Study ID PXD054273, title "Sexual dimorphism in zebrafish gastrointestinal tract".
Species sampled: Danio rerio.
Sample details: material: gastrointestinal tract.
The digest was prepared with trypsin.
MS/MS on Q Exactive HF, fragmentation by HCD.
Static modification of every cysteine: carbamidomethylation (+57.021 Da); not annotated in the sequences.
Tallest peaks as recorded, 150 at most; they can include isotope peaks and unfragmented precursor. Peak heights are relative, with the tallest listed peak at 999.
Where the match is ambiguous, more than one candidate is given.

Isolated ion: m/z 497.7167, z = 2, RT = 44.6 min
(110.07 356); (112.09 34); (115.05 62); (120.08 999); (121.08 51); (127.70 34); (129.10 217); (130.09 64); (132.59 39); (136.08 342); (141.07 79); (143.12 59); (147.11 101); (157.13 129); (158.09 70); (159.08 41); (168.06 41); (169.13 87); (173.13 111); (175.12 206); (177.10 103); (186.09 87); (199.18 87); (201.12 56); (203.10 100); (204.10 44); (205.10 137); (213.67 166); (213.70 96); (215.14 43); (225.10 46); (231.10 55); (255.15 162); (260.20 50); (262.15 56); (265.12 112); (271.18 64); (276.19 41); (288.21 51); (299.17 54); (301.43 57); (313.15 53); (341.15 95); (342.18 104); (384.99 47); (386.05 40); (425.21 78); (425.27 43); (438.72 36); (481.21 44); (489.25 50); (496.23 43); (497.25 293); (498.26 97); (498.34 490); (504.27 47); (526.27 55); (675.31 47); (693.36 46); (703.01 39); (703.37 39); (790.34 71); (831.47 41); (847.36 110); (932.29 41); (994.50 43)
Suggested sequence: FGDDAFSHV 90%
Modifications: none
Formula: C45H59N11O15
Calculated mass: 993.4192 Da
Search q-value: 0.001
Taxon: Danio rerio
Residues whose order the peaks leave open: D4-A5, H8-V9
Fragment annotation: 120.08 (imm. F) | 110.07 (imm. H) | 255.15 (y(2)) | 205.10 (b(2)) | 847.36 (y(8)) | 342.18 (y(3)) | 177.10 (a(2)) | 790.34 (y(7)) | 121.08 (imm. F isotope) | 489.25 (y(4)) | 675.31 (y(6))